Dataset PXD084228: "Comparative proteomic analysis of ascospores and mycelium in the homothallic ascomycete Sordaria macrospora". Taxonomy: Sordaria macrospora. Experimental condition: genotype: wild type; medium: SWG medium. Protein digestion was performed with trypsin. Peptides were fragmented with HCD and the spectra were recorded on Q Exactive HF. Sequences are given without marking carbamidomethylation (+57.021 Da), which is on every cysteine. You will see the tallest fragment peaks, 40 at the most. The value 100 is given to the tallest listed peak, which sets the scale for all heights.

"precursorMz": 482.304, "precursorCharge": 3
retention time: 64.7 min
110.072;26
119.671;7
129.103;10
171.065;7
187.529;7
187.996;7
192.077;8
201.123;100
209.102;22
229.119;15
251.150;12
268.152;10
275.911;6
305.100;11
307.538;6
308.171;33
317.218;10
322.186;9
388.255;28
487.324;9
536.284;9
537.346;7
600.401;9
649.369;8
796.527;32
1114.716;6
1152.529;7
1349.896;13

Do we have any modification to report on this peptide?
Modifications to report: none.

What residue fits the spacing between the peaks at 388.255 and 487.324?
The two peaks differ by 99.069; this matches valine (V), residue mass 99.068.

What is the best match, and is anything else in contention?
DLVAHLPVLVAGLK, 99%

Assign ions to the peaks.
201.123  a2
308.171  int VAH
796.527  y8
388.255  y4
110.072  imm(H)
209.102  int AH
229.119  b2
251.150  int HL
129.103  y1-H2O
317.218  y3
322.186  int AHL
487.324  y5
536.284  b5
600.401  y6
649.369  b6

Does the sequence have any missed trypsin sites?
It has none.

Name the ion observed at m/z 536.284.
The signal at m/z 536.284 corresponds to b5, namely the first 5 residues (DLVAH), charge 1+.